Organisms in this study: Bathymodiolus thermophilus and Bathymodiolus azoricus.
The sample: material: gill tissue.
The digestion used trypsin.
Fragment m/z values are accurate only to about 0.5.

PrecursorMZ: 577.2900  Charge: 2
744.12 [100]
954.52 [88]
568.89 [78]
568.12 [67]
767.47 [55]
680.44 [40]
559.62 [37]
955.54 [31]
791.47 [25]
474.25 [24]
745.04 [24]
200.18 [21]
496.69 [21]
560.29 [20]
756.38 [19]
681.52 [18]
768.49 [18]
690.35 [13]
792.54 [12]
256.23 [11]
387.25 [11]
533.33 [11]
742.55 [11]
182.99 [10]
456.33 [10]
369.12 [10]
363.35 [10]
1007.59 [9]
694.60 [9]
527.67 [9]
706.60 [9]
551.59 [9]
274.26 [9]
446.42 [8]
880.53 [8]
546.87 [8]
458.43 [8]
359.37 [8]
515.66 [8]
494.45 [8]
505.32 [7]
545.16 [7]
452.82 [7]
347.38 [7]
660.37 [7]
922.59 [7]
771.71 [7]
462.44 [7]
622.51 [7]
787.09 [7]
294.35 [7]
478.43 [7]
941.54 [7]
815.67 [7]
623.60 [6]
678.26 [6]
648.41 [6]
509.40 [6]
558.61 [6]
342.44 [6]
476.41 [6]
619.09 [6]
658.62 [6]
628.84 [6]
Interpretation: GSEISGETVFK
Estimated confidence: confident
Other candidates: none in contention
Formula: C50H80N12O19
Calculated mass: 1152.5663 Da
Explained intensity: 31%
Backbone bonds with an ion: 7 of 10
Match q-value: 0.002
Assigned peaks: 294.35 y2+ +FK | 494.45 y4+ +TV | 680.44 y6+ +GE | 767.47 y7+ +S | 880.53 y8+ +I | 505.32 y9++ +E | 274.26 b3+ +GSE | 387.25 b4+ +I | 474.25 b5+ +S | 660.37 b7+ +GE | 1007.59 b10+ +TVF | 476.41 y4-H2O+ | 256.23 b3-H2O+ | 369.12 b4-H2O+ | 456.33 b5-H2O+ | 359.37 a4+ | 568.12 parent-H2O++ | 681.52 y6+ isotope | 768.49 y7+ isotope